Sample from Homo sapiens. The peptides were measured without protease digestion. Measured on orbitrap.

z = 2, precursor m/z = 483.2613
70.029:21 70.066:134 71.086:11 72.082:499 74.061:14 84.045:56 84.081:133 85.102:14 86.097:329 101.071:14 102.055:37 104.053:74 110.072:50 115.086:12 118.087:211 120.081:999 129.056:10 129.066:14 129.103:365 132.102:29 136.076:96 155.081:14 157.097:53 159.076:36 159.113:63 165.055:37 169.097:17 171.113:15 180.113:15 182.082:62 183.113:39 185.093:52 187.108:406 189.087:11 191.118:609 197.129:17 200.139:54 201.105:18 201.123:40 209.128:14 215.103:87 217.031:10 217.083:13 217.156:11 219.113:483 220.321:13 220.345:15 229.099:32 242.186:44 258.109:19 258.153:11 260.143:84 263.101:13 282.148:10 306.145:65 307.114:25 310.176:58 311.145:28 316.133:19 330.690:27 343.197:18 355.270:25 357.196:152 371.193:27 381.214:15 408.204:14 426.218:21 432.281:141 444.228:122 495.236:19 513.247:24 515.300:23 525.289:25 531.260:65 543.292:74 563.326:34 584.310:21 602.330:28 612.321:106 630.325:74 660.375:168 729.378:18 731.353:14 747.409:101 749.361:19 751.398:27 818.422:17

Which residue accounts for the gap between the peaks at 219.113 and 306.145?
The distance between the peaks is 87.032, which fits the residue mass of serine (S), 87.032.

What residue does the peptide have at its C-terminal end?
Valine [V].

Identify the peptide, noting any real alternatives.
FASPMKSVV
Posterior probability: 99%

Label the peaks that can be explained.
  70.066 immonium P
  72.082 immonium V
  84.081 immonium K-17
  104.053 immonium M
  118.087 y1
  120.081 immonium F
  157.097 int(SP-28)
  159.076 int(AS)
  159.113 int(SV-28)
  169.097 int(SV-18)
  185.093 int(SP)
  187.108 int(SV)
  191.118 a2
  201.105 b2-18
  217.156 y2
  219.113 b2
  229.099 int(PM)
  260.143 int(MK)
  306.145 b3
  316.133 int(SPM)
  330.690 y6(2+)
  357.196 int(PMK)
  432.281 y4
  444.228 int(SPMK)
  543.292 int(PMKSV)
  563.326 y5
  660.375 y6
  731.353 b7-18
  747.409 y7
  749.361 b7